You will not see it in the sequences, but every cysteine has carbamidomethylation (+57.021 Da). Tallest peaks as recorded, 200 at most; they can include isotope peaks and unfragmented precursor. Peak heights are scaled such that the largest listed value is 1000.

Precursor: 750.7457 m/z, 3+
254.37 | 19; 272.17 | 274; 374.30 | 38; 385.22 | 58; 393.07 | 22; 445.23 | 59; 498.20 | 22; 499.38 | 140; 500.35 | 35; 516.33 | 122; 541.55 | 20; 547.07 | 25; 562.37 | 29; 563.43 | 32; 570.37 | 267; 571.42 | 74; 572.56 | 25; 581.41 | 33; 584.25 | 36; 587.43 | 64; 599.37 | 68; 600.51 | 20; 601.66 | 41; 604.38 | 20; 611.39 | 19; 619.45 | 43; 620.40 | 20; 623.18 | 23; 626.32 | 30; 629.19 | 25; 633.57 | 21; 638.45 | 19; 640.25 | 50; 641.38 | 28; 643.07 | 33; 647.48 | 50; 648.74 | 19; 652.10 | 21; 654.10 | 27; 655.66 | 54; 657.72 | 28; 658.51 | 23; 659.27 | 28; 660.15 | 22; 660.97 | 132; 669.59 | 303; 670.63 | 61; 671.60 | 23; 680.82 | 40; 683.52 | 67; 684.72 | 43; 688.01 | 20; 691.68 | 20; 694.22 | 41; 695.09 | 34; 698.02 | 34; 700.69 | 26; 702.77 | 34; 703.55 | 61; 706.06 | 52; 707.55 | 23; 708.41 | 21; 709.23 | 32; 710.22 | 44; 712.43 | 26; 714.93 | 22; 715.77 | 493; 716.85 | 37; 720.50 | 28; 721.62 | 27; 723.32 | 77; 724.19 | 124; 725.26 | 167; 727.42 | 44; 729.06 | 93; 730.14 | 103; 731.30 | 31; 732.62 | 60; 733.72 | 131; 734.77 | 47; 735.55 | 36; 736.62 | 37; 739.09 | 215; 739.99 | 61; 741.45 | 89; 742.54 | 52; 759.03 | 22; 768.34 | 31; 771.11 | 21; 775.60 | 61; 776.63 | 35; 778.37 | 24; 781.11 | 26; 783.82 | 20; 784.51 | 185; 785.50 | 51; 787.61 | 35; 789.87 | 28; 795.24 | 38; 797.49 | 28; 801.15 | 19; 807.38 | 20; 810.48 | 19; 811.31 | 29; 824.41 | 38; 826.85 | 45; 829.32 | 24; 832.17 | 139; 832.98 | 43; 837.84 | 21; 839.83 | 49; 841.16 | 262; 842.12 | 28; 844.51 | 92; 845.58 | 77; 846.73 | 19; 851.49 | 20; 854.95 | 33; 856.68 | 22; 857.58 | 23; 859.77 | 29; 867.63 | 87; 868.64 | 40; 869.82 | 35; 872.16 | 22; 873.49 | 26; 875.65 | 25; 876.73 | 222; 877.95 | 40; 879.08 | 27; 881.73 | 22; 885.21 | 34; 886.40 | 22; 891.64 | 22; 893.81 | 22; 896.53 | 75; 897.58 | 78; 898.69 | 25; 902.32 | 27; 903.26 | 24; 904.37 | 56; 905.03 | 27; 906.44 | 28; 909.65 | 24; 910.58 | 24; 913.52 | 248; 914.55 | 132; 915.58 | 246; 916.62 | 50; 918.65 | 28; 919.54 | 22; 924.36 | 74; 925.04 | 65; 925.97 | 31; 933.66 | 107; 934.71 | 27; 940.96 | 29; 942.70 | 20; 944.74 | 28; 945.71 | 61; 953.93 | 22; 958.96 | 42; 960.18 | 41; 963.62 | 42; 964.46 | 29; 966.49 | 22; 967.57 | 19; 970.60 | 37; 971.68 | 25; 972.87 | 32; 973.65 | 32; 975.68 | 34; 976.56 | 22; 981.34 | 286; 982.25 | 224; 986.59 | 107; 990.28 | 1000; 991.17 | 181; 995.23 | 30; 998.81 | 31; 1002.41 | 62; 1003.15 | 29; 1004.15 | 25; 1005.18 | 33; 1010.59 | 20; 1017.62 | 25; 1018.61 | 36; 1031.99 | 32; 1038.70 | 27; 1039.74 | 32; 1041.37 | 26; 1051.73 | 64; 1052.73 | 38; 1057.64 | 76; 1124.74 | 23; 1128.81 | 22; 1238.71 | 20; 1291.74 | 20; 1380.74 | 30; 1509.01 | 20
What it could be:
1. GLWNKPTVLN[Deamidated]NVETLANIPR: 55%
2. GLWNKPTVLNN[Deamidated]VETLANIPR: 35%
The doubt is over which residue is modified.
Peak labels, assuming the first: 272.17 y2, 499.38 y4, 570.37 y5, 683.52 y6, 784.51 y7, 913.52 y8, 599.37 b5, 797.49 b7, 1238.71 b11, 669.59 b12^2, 733.72 b13^2, 841.16 b15^2, 876.73 b16^2, 933.66 b17^2, 990.28 b18^2, 832.17 b15-18^2, 867.63 b16-18^2, 981.34 b18-18^2, 500.35 y4+i, 571.42 y5+i, 600.51 b5+i, 785.50 y7+i, 914.55 y8+i

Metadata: The sample comes from Eubacterium limosum. Sample conditions: strain: ATCC 8486; material: cells; medium: defined medium with 50 mM proline betaine; treatment: growth substrate proline betaine. The digestion used trypsin. The mass spectrometer was Orbitrap Fusion. MS2 resolution: low (0.5 m/z tolerance).